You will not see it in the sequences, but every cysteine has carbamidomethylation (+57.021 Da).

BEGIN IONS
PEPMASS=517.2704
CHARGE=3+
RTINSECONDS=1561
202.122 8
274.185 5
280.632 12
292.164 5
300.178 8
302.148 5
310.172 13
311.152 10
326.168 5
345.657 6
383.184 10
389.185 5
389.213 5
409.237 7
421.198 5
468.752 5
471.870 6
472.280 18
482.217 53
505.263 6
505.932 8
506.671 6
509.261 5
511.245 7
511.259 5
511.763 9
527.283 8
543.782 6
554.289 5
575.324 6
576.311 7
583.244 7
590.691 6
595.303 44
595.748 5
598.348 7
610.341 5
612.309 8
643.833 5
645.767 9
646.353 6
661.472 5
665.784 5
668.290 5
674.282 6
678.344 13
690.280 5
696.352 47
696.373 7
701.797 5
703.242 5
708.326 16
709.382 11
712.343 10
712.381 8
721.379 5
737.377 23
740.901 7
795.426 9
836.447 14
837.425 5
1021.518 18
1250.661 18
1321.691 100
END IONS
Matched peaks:
ion	m/z
y12	1321.691
y4	482.217
y6	696.352
y5	595.303
b7-18	737.377
y9	1021.518
y11	1250.661
b8-18	836.447
y6-18	678.344
y2	310.172
b4-18	383.184
y7	795.426
b12-17^2	612.309
internal PEV	326.168
y7-18^2	389.213
y2-18	292.164
y9^2	511.259
b8-17	837.425
Peptide candidates:
1. EVATKPEVTLGDYK [secure, 99%]
Formula: C69H112N16O24
Calculated monoisotopic mass: 1548.8035 Da
Intensity explained: 55%
Bond coverage: 8 of 13
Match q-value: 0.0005
Order not shown by the fragments: E1-V2, T4-K5, P6-E7, G11-D12, Y13-K14

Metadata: Digestion protease: trypsin.